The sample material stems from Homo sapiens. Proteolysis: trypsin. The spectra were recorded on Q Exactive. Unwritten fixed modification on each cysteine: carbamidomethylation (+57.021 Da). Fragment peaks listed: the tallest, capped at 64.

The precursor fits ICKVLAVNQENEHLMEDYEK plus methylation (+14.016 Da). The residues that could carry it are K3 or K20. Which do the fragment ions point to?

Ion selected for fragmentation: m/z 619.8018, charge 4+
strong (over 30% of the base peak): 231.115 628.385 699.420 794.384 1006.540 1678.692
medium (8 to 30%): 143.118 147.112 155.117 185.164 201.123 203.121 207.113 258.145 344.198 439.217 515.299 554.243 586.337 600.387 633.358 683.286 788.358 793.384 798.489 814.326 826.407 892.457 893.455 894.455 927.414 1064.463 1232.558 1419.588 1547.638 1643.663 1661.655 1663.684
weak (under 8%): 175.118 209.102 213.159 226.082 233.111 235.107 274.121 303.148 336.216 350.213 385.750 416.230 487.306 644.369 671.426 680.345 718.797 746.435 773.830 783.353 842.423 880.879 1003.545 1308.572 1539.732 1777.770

site: K3 | peptide: ICK(me)VLAVNQENEHLMEDYEK. With the modification on K3 there is a fit to b5 at 628.385, b6 at 699.420 and y13 at 1678.692; with it on K20 there is not.

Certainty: 90%
Assigned peaks: 147.112 (y1); 185.164 (internal VL-CO); 213.159 (internal VL); 258.145 (y2-H2O); 274.121 (b2); 303.148 (internal CK(me)); 350.213 (b6^2+); 416.230 (b3); 439.217 (y3); 487.306 (a4); 515.299 (b4); 554.243 (y4); 600.387 (a5); 628.385 (b5); 671.426 (a6); 683.286 (y5); 699.420 (b6); 718.797 (y11^2+); 773.830 (y12-H2O^2+); 798.489 (b7); 814.326 (y6); 880.879 (y14-NH3^2+); 927.414 (y7); 1064.463 (y8); 1547.638 (y12-NH3); 1661.655 (y13-NH3); 1678.692 (y13); 1777.770 (y14)